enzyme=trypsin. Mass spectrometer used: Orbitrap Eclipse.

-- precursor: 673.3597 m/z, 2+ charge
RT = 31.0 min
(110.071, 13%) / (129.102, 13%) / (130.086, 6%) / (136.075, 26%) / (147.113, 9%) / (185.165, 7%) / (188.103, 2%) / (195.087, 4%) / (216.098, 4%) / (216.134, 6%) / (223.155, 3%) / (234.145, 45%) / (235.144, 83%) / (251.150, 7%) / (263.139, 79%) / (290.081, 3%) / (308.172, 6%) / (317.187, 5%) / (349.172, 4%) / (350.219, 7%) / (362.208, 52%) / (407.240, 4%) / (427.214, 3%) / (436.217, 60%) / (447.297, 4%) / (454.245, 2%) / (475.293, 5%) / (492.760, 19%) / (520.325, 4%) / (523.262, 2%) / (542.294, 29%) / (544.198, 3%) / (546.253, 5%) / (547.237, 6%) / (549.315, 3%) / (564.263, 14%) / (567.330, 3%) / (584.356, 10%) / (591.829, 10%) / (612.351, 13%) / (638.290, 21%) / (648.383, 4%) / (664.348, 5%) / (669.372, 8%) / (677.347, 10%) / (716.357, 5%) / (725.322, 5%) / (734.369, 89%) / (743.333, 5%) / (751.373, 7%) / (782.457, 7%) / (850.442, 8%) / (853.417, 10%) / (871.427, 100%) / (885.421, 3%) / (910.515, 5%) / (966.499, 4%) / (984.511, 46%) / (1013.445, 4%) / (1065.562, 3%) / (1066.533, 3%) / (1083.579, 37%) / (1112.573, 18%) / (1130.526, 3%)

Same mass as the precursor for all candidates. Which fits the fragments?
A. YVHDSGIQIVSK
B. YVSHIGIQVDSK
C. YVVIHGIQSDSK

C. b and y ions matched: 7 for A, 8 for B and 21 for C.

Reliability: very strong, 99%
Annotated peaks: 147.113 is y1; 234.145 is y2; 349.172 is y3; 564.263 is y5; 677.347 is y6; 734.369 is y7; 871.427 is y8; 436.217 is y8^2; 984.511 is y9; 492.760 is y9^2; 1083.579 is y10; 542.294 is y10^2; 591.829 is y11^2; 263.139 is b2; 362.208 is b3; 475.293 is b4; 612.351 is b5; 669.372 is b6; 782.457 is b7; 910.515 is b8; 1112.573 is b10; 129.102 is y1-H2O; 130.086 is y1-NH3; 216.134 is y2-H2O; 546.253 is y5-H2O; 547.237 is y5-NH3; 716.357 is y7-H2O; 853.417 is y8-H2O; 427.214 is y8-H2O^2; 966.499 is y9-H2O; 1065.562 is y10-H2O; 235.144 is a2; 447.297 is a4; 584.356 is a5; 664.348 is precursor-H2O^2; 188.103 is int QS-CO; 195.087 is int HG; 216.098 is int QS; 223.155 is int IH-CO; 251.150 is int IH; 308.172 is int IHG; 350.219 is int VIH; 407.240 is int VIHG; 110.071 is immonium H; 136.075 is immonium Y